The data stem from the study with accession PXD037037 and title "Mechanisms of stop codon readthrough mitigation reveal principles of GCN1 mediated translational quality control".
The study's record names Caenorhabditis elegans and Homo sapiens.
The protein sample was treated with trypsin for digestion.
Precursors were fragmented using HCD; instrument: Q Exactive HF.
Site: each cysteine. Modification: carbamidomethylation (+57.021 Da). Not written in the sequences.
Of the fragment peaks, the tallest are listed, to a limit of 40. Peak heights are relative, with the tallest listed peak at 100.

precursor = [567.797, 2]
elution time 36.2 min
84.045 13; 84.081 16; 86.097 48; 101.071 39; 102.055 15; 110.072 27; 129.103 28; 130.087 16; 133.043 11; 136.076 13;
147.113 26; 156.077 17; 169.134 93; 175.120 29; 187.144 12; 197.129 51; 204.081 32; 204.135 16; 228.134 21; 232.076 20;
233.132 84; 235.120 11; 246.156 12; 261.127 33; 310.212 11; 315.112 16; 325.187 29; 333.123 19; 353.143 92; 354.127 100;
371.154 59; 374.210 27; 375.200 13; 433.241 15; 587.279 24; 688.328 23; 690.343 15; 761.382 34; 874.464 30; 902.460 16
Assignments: 147.113 [y1], 204.135 [y2], 433.241 [y4], 690.343 [y6], 761.382 [y7], 874.464 [y8], 261.127 [b2], 374.210 [b3], 129.103 [y1-18], 130.087 [y1-17], 197.129 [b2-64], 310.212 [b3-64], 233.132 [a2], 84.045 [immonium E-18], 84.081 [immonium K-17], 86.097 [immonium L/I], 101.071 [immonium Q], 102.055 [immonium E]
Likeliest peptide: M[Oxidation]LLAEQTQGK
Conf.: almost certain
Other possibilities: none
PTMs: oxidation on M1
Elemental formula: C47H83N13O17S
Calculated monoisotopic mass: 1133.5751 Da
Explained intensity: 43%
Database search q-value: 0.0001
Protein match: Spectrin beta chain (sma-1, G5EFW3)
Location: 1232-1241
Neutral mass: 1133.579 Da
Order not fixed by the main ion series: M1-L2, E5-Q6, T7-Q8
Likely also present: CATITPDEAR [z=2] - 175.120 [y1], 232.076 [b2], 246.156 [y2], 333.123 [b3], 375.200 [y3], 587.279 [y5], 688.328 [y6], 902.460 [y8]